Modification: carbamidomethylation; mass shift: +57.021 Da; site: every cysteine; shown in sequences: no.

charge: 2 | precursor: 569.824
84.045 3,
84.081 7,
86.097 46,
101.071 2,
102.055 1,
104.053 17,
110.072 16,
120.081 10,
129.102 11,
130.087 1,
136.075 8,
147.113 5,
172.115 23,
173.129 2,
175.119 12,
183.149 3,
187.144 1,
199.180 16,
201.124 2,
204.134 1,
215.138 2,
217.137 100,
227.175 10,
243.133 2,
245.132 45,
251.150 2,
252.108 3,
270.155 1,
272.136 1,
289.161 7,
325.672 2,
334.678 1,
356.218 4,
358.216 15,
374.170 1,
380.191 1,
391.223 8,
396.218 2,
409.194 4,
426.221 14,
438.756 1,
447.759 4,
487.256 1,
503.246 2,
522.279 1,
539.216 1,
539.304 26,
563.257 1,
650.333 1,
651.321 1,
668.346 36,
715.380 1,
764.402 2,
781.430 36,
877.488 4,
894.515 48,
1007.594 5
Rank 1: MILLEIHNR (very strong)
Modified residues: none
Theoretical neutral mass: 1137.6328 Da
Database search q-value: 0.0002
Species: Dreissena polymorpha
Residues whose order the peaks leave open: none
Peak labels: 84.045 (immonium E-H2O), 86.097 (immonium L/I), 102.055 (immonium E), 104.053 (immonium M), 110.072 (immonium H), 175.119 (y_1), 199.180 (int(IL-CO)), 215.138 (int(LE-CO)), 217.137 (a_2), 227.175 (int(IL)), 243.133 (int(LE)), 245.132 (b_2), 251.150 (int(IH)), 252.108 (int(HN)), 270.155 (y_4 2+), 272.136 (y_2-NH3), 289.161 (y_2), 325.672 (y_5-H2O 2+), 334.678 (y_5 2+), 356.218 (int(LLE)), 358.216 (b_3), 380.191 (int(EIH)), 391.223 (y_6 2+), 409.194 (y_3-NH3), 426.221 (y_3), 438.756 (y_7-H2O 2+), 447.759 (y_7 2+), 522.279 (y_4-NH3), 539.304 (y_4), 650.333 (y_5-H2O), 651.321 (y_5-NH3), 668.346 (y_5), 764.402 (y_6-NH3), 781.430 (y_6), 877.488 (y_7-NH3), 894.515 (y_7), 1007.594 (y_8)

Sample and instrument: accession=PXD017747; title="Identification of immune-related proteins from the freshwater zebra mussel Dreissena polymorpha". Derived from Dreissena polymorpha. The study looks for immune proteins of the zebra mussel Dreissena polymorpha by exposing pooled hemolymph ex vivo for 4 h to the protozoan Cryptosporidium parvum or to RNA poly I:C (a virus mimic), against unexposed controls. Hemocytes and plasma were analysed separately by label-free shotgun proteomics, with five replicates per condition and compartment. Cleavage enzyme: trypsin. Acquired on Q Exactive HF.